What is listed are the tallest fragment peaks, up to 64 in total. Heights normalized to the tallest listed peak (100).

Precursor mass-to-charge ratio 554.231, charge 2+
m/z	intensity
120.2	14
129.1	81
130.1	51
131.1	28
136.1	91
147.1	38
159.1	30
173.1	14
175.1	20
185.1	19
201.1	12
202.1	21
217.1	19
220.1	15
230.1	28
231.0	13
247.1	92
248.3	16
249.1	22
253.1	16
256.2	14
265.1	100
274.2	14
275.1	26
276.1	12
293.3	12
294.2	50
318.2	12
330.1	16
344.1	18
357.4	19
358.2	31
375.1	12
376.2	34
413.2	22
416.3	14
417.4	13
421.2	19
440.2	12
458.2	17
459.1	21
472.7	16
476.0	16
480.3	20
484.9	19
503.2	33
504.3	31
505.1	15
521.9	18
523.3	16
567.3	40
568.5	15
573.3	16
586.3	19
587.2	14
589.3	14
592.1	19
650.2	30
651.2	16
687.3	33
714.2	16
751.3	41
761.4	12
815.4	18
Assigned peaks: 147.1 is y(1), 294.2 is y(2), 480.3 is y(3), 567.3 is y(4), 714.2 is y(5), 815.4 is y(6), 293.3 is b(2), 129.1 is y(1)-H2O, 275.1 is b(2)-H2O, 376.2 is b(3)-H2O, 523.3 is b(4)-H2O, 265.1 is a(2), 136.1 is Imm-Y, 159.1 is Imm-W
Candidate: EYTM(ox)SWM(ox)K
Chance of being right: 0.99
Chemical formula: C48H70N10O16S2 | Monoisotopic mass: 1106.4413 Da | Organism: Rattus norvegicus | Measured neutral mass: 1106.447 Da | Residues whose order the peaks leave open: E1-Y2

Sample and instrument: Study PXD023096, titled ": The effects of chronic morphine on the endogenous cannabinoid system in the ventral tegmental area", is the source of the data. The sample was prepared from Rattus norvegicus. Sample details: strain: Sprague Dawley; material: ventral tegmental area tissue; extract: RIPA lysate, SDS-PAGE in-gel trypsin digest. Run on Orbitrap Fusion Lumos. Fragment masses are of low resolution, good to about 0.5 m/z.